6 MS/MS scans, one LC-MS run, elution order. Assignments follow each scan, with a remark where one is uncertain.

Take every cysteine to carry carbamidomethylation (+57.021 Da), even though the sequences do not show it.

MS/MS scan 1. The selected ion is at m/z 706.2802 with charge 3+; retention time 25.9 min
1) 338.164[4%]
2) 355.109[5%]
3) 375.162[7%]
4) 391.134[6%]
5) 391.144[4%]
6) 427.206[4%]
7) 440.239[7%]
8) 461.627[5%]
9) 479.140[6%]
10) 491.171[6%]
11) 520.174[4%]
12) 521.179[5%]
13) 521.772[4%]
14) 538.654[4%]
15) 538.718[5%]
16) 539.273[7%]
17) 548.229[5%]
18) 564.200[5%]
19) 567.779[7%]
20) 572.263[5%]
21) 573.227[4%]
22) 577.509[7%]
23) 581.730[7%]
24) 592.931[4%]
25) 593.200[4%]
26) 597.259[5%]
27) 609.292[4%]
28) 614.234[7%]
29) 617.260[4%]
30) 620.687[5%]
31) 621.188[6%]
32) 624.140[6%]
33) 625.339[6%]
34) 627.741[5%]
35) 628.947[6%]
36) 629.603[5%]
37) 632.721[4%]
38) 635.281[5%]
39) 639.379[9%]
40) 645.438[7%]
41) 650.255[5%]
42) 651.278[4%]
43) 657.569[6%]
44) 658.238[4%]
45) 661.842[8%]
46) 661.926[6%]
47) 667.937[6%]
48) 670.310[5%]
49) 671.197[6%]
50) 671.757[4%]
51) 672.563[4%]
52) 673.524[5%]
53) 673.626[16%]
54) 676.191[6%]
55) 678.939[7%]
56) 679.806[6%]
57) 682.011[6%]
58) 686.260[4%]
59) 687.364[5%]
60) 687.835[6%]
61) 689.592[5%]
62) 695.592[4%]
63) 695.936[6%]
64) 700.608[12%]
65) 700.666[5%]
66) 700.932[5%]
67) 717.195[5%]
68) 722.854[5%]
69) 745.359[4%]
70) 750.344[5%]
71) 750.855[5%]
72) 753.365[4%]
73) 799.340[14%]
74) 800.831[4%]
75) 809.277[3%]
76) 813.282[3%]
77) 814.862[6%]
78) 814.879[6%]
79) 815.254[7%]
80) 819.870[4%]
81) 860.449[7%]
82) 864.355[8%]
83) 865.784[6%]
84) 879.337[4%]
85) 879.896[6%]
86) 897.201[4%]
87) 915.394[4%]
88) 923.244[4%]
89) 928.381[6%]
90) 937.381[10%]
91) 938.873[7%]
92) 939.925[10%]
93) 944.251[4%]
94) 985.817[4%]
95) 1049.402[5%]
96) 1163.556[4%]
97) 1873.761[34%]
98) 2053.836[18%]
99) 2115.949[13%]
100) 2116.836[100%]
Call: DQM[+15.9949]EGSPNSSES[+79.9663]FEHIAR
Confidence: 30%
Other possibilities: DQM[+15.9949]EGS[+79.9663]PNSSESFEHIAR 30%; DQM[+15.9949]EGSPNSS[+79.9663]ESFEHIAR 15%; DQM[+15.9949]EGSPNS[+79.9663]SESFEHIAR 10%
Same sequence; the site is what is uncertain.
From protein: Protein PRRC2C (PRRC2C, Q9Y520)
Fragment assignments for the first candidate: 625.339 is y5, 799.340 is y14++, 1873.761 is y16, 937.381 is y16++, 391.134 is b3, 520.174 is b4, 1049.402 is b10, 750.344 is y14-H3PO4++, 814.862 is y15-H3PO4++, 928.381 is y16-H2O++, 673.626 is precursor-H3PO4+++, 700.608 is precursor-NH3+++, 2116.836 is precursor

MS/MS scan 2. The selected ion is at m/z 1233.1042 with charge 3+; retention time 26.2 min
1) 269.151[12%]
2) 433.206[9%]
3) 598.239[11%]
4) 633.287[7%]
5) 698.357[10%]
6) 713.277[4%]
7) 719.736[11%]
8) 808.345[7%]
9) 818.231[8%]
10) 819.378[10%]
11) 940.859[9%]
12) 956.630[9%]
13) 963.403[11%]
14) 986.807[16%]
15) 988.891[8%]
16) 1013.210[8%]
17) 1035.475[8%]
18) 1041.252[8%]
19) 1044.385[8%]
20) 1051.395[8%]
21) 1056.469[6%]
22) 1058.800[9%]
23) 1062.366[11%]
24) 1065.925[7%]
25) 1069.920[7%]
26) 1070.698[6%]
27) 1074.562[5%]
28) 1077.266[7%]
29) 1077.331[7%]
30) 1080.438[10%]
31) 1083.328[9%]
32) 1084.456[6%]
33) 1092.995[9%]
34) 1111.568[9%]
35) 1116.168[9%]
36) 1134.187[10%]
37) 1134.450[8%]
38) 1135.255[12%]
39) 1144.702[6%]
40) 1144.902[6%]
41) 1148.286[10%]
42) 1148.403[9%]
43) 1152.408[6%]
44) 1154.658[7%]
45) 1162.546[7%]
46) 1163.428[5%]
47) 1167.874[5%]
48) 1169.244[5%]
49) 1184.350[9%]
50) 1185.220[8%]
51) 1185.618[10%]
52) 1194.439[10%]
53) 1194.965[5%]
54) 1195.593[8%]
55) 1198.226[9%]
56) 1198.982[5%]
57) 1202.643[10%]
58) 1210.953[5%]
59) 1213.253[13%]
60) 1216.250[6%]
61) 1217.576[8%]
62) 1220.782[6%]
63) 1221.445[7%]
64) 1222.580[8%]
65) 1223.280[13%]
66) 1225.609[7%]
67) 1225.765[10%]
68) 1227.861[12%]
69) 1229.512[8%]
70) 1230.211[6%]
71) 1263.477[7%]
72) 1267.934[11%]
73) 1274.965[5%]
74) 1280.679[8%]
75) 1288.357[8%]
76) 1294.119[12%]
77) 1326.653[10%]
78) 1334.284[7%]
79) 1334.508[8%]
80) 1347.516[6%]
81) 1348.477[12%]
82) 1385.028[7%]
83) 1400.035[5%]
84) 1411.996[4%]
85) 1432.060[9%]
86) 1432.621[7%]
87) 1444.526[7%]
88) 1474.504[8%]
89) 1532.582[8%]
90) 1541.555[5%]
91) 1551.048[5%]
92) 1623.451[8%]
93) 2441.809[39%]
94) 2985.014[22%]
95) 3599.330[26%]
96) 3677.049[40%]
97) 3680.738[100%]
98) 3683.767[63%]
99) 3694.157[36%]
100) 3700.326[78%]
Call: [-17.0265]-QEEEVDY[+79.9663]ESEEEEEREGEENDDEDMQEER
Confidence: 85%
Other possibilities: [-17.0265]-QEEEVDYES[+79.9663]EEEEEREGEENDDEDMQEER 5%
Same sequence; the site is what is uncertain.
Matched intensity: 9%; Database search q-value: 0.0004; From protein: DNA-directed RNA polymerase I subunit RPA1 (POLR1A, O95602)
Fragment assignments for the first candidate: 433.206 is y3, 1051.395 is y8, 940.859 is y15++, 1069.920 is y17++, 1134.450 is y18++, 1263.477 is y20++, 2985.014 is y23, 598.239 is b5, 1144.902 is b18++, 1148.403 is y9-H2O, 1541.555 is y24-H2O++

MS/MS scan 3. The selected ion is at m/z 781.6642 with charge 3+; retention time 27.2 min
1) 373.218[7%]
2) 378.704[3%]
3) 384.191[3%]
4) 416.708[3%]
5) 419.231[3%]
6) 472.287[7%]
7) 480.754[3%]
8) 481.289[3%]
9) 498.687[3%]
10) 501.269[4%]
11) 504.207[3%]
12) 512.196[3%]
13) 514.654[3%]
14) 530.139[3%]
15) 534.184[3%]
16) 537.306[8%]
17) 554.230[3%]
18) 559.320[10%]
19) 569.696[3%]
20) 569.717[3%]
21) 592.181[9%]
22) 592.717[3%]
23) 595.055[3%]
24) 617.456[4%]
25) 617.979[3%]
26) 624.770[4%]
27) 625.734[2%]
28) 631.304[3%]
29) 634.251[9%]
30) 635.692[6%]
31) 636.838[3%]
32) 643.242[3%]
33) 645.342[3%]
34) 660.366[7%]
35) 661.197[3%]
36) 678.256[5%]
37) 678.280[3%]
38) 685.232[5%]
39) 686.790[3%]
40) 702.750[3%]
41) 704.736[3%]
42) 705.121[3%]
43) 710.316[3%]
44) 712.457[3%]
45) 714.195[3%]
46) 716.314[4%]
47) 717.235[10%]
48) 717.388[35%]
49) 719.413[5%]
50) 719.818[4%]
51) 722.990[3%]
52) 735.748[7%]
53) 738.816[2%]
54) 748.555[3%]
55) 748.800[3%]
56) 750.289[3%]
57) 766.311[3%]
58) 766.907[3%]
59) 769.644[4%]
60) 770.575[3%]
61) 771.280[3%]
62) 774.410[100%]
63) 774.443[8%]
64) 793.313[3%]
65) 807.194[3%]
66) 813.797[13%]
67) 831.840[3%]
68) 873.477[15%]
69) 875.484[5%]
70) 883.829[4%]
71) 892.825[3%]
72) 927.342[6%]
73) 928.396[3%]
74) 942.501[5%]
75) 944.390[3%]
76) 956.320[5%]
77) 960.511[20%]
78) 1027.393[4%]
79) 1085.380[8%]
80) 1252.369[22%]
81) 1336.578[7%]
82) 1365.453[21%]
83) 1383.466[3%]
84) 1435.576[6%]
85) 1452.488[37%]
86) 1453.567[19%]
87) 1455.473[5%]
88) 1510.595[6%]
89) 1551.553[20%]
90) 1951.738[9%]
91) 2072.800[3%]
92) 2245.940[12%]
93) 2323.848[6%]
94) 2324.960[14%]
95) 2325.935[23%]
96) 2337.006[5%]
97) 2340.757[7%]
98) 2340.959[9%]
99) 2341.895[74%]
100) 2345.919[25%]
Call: RTSS[+79.9663]TCS[+79.9663]NESLSVGGTSVTPR
Confidence: 20%
Other possibilities: RTS[+79.9663]STCS[+79.9663]NESLSVGGTSVTPR 20%; RT[+79.9663]SSTCS[+79.9663]NESLSVGGTSVTPR 10%; RTSST[+79.9663]CS[+79.9663]NESLSVGGTSVTPR 10%
Same sequence; the site is what is uncertain.
Fragment assignments for the first candidate: 373.218 is y3, 472.287 is y4, 559.320 is y5, 660.366 is y6, 717.388 is y7, 774.410 is y8, 873.477 is y9, 960.511 is y10, 480.754 is y10++, 537.306 is y11++, 645.342 is y13++, 592.181 is b9++, 635.692 is b10++, 1383.466 is b11, 735.748 is b12++, 813.797 is b14++, 892.825 is b16++, 378.704 is y8-H2O++, 942.501 is y10-H2O, 956.320 is b8-H3PO4, 1085.380 is b9-H3PO4, 1252.369 is b10-H2O, 1365.453 is b11-H2O, 643.242 is b11-H3PO4++, 1452.488 is b12-H2O, 1551.553 is b13-H2O, 793.313 is b15-H3PO4++, 883.829 is b16-H2O++, 927.342 is b17-H2O++, 1027.393 is b19-H2O++

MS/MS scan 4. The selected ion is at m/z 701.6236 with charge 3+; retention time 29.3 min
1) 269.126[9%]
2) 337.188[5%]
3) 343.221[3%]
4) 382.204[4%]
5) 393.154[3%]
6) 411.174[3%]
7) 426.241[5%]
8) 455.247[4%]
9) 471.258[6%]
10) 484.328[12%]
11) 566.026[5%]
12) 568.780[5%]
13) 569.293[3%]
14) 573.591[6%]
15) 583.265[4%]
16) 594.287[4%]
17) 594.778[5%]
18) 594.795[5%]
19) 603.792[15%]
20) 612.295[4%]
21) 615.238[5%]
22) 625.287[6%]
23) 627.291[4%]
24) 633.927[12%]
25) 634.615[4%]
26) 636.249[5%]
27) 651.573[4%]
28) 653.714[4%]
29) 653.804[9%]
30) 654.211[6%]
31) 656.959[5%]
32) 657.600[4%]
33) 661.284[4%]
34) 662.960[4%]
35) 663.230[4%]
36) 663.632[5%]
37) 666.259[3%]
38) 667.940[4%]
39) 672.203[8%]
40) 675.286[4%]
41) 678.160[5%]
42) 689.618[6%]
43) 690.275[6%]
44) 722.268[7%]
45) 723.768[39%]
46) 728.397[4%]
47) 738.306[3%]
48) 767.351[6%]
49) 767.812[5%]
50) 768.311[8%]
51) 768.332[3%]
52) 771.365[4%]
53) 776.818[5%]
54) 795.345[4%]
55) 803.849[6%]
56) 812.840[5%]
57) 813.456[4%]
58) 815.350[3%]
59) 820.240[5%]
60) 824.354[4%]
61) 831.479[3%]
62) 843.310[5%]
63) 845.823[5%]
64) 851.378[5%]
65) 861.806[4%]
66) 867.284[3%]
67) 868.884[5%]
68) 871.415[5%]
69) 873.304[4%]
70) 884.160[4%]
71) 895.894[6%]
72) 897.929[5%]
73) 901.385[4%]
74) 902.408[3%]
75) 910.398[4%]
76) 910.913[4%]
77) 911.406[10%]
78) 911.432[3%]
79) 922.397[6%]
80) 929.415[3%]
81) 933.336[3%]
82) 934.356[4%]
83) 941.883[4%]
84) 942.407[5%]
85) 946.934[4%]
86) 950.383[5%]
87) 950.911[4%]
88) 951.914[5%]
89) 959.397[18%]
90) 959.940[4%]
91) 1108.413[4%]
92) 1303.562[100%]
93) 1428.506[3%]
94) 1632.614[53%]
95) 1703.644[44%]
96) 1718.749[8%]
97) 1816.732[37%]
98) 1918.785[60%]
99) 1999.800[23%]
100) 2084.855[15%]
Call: NATLAWDSSHSS[+79.9663]IQNS[+79.9663]PK
Confidence: 70%
Other possibilities: NATLAWDSSHS[+79.9663]SIQNS[+79.9663]PK 10%
Same sequence; the site is what is uncertain.
Fragment assignments for the first candidate: 933.336 is y7, 666.259 is y11++, 723.768 is y12++, 1632.614 is y13, 1703.644 is y14, 1816.732 is y15, 959.397 is y16++, 471.258 is b5, 393.154 is y3-H2O, 636.249 is y5-NH3, 922.397 is y8-H3PO4, 1428.506 is y12-H2O, 767.812 is y13-H3PO4++, 843.310 is y14-H2O++, 1718.749 is y15-H3PO4, 910.398 is y16-H3PO4++, 950.383 is y16-H2O++, 269.126 is b3-H2O, 382.204 is b4-H2O, 929.415 is b9-NH3, 768.311 is y13-H3PO4++ isotope

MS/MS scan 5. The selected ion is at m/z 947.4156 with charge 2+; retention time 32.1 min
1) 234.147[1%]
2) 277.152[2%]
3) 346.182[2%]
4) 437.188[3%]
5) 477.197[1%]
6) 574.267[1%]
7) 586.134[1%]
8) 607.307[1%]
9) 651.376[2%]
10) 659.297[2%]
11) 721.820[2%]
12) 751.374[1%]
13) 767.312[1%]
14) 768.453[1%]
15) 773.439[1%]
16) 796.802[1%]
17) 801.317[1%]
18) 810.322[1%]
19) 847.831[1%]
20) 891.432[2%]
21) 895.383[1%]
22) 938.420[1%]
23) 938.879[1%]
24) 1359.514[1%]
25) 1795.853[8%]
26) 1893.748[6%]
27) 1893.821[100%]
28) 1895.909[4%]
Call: RDSQSSNEFLTIS[+79.9663]DSK
Confidence: 25%
Other possibilities: RDSQSS[+79.9663]NEFLTISDSK 15%; RDSQSSNEFLT[+79.9663]ISDSK 10%
Same sequence; the site is what is uncertain.
Fragment assignments for the first candidate: 234.147 is y2, 574.267 is b5, 938.420 is precursor-H2O++, 1893.821 is precursor

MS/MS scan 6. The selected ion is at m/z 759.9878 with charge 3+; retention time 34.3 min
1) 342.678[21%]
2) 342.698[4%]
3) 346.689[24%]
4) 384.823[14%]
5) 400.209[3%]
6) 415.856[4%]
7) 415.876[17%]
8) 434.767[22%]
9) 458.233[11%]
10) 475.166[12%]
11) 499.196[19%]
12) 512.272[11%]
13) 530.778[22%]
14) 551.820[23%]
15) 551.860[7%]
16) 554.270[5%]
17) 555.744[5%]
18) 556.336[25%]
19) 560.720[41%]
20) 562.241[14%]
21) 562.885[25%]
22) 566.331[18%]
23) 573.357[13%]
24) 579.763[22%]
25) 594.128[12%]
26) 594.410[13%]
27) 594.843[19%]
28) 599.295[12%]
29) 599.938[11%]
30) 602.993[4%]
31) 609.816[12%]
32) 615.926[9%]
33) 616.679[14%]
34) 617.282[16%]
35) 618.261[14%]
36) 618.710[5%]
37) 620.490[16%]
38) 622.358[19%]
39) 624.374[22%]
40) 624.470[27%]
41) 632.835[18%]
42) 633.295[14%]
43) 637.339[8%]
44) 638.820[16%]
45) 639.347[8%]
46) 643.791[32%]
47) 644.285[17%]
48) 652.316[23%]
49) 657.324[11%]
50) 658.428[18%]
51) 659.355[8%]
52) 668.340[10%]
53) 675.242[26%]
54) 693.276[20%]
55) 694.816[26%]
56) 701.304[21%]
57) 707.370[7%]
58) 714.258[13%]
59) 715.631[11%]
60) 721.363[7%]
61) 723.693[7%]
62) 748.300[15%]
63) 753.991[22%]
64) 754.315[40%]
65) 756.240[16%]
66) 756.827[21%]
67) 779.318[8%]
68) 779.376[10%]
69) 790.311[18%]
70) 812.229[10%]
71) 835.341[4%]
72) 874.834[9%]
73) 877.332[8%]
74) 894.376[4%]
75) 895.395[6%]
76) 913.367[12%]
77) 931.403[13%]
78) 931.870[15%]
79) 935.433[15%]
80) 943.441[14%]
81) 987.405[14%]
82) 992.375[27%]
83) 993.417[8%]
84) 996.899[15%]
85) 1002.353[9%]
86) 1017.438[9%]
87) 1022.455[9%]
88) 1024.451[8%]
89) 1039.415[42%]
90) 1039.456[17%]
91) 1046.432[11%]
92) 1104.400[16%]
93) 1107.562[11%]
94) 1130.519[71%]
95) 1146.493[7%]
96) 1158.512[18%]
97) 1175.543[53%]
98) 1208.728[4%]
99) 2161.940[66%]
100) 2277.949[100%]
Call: SLSEIHS[+79.9663]PNIQDSSFDS[+79.9663]VR
Confidence: 65%
Other possibilities: SLSEIHS[+79.9663]PNIQDSS[+79.9663]FDSVR 20%
Same sequence; the site is what is uncertain.
From protein: Shugoshin 2 (SGO2, Q562F6)
Fragment assignments for the first candidate: 790.311 is y6, 877.332 is y7, 992.375 is y8, 560.720 is y9++, 874.834 is y14++, 1039.415 is y17++, 693.276 is y17+++, 931.403 is b8, 1158.512 is b10, 579.763 is b10++, 643.791 is b11++, 701.304 is b12++, 458.233 is y4-H3PO4, 779.376 is y7-H3PO4, 1022.455 is y9-H3PO4, 512.272 is b5-H2O, 913.367 is b8-H2O, 530.778 is b10-H3PO4++, 652.316 is b12-H3PO4++, 779.318 is b14-H2O++, 1130.519 is a10, 753.991 is precursor-H2O+++, 754.315 is precursor-NH3+++, 2277.949 is precursor

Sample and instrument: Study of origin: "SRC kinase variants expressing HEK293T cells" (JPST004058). Source species: Homo sapiens. Sample details: strain: HEK293T; material: cell lysate; extract: TiO2 phosphopeptide enrichment. The digesting enzyme was trypsin.